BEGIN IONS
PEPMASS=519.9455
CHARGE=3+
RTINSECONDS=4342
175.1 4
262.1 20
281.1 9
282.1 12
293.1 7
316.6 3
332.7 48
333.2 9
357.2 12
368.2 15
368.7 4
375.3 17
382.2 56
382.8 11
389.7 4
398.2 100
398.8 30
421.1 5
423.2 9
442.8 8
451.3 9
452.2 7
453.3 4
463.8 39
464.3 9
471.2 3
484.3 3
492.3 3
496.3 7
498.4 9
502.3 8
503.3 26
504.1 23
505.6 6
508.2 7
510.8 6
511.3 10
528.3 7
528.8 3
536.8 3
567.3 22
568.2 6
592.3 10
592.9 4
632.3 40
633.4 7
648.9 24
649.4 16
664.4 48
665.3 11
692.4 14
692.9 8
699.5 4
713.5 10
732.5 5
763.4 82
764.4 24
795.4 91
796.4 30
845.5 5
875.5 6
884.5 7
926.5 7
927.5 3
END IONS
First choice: [+304.2071]-FDPVYEQISR (confident, 99%)
Modifications: a TMTpro tag on the N-terminus
Chemical formula: C65[13C]7H109N15[15N]2O21
Precursor error: -0.8 ppm
Intensity explained: 71%
Bond coverage: 8 of 9
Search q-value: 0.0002
Protein: Catalase-peroxidase (katG, A0A291Q0V3)
Position in protein: 387-396
Taxon: Streptomyces formicae
Order taken from the database: F1-D2
Marked peaks: y1 = 175.1; y2 = 262.1; y5^2 = 316.6; b3^2 = 332.7; y3-H2O = 357.2; y3 = 375.3; b4^2 = 382.2; y6^2 = 398.2; b5^2 = 463.8; y8^2 = 496.3; y4 = 503.3; b6^2 = 528.3; b2 = 567.3; b2 13C = 568.2; b7^2 = 592.3; y5 = 632.3; y5 13C = 633.4; b8^2 = 648.9; b3 = 664.4; b3 13C = 665.3; b9^2 = 692.4; b4 = 763.4; b4 13C = 764.4; y6 = 795.4; y6 13C = 796.4; b5 = 926.5; b5 13C = 927.5

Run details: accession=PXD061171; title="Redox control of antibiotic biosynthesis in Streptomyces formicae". Species sampled: Streptomyces formicae. The sample: material: whole-cell biomass; medium: SFM agar; time: 5 days growth. The proteins underwent trypsin digestion. Instrument used: Orbitrap Eclipse. Fragmentation used: CID. Fragments were measured at unit resolution, so match them within 0.5 m/z.